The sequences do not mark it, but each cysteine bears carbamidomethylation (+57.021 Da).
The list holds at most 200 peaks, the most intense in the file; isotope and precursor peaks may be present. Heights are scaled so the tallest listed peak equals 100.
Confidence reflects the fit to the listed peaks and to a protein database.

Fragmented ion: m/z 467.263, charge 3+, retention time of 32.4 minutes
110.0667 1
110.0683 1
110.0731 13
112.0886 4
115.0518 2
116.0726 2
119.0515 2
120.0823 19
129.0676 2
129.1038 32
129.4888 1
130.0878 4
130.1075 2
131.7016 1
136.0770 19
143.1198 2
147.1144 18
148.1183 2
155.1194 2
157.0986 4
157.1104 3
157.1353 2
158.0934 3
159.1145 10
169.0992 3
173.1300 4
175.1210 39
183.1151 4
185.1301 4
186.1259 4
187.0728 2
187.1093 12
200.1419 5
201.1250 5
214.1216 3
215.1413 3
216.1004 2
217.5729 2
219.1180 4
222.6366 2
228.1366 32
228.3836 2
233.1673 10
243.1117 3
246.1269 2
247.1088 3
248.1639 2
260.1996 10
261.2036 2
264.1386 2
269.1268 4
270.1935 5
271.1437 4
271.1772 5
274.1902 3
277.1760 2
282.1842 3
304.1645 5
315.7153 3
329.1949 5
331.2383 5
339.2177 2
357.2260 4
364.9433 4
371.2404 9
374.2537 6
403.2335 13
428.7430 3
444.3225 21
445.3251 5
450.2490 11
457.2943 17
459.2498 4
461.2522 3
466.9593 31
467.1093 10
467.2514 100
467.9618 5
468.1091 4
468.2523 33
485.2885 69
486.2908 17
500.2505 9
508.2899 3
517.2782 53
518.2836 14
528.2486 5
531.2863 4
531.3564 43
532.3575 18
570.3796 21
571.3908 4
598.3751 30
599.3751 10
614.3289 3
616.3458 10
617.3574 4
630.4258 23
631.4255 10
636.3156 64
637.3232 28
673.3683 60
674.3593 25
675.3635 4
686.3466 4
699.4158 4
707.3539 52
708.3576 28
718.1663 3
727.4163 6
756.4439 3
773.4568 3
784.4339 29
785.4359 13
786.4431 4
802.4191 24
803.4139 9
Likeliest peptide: RLSQLEGVNVER 0.99
Modified residues: none
Elemental formula: C58H102N20O20
Matched intensity: 35%
Cleavages seen: 10 of 11
Observed mass: 1398.767 Da
Residues the ladder does not order: R1-L2
What each peak is: immonium R-17 at 112.0886; y1-18 at 157.1104; y1-17 at 158.0934; y1 at 175.1210; b2 at 270.1935; int(GVN) at 271.1437; y2 at 304.1645; b3-18 at 339.2177; b3 at 357.2260; y3 at 403.2335; a4 at 457.2943; b4 at 485.2885; b4 iso1 at 486.2908; y4-17 at 500.2505; y4 at 517.2782; y4 iso1 at 518.2836; a5 at 570.3796; b5 at 598.3751; b5 iso1 at 599.3751; y5 at 616.3458; y6 at 673.3683; b6 at 727.4163; a7 at 756.4439; b7 at 784.4339; b7 iso1 at 785.4359; b7 iso2 at 786.4431; y7 at 802.4191

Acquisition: Derived from Homo sapiens. Fragmentation technique: HCD.